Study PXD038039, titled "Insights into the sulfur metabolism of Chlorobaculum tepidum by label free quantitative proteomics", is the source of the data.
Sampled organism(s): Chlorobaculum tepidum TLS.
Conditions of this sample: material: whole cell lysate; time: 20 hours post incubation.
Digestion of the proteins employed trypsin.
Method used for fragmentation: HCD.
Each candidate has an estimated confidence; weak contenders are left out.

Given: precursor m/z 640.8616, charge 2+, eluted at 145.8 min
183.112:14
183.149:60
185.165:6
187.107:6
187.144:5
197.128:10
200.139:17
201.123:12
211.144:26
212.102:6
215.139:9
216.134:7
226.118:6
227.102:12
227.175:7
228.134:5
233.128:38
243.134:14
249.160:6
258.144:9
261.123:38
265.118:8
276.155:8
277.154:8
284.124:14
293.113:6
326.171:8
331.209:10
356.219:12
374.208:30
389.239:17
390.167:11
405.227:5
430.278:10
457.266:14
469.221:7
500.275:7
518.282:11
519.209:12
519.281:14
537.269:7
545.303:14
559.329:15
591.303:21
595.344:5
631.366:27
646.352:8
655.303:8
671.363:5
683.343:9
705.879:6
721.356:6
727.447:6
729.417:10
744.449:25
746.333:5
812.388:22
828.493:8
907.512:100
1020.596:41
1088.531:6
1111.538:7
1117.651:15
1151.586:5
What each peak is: 276.155 [y2 +EK] | 389.239 [y3 +L] | 518.282 [y4 +E] | 631.366 [y5 +L] | 744.449 [y6 +I] | 907.512 [y7 +Y] | 1020.596 [y8 +I] | 1117.651 [y9 +P] | 559.329 [y9^2] | 261.123 [b2 +YP] | 374.208 [b3 +I] | 537.269 [b4 +Y] | 258.144 [y2-18] | 500.275 [y4-18] | 233.128 [a2] | 183.149 [internal PI-28] | 211.144 [internal PI] | 215.139 [internal LE-28] | 227.175 [internal IL] | 243.134 [internal LE] | 249.160 [internal IY-28] | 277.154 [internal IY] | 356.219 [internal ILE] | 519.281 [internal YILE] | 729.417 [internal PIYILE]
Sequence: YPIYILELEK [high]
PTMs: none
Elemental formula: C63H97N11O17
Monoisotopic mass: 1279.7064 Da
Error: +1.8 ppm
Intensity explained: 61%
Backbone bonds with an ion: 8 of 9
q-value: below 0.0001
Observed mass: 1279.709 Da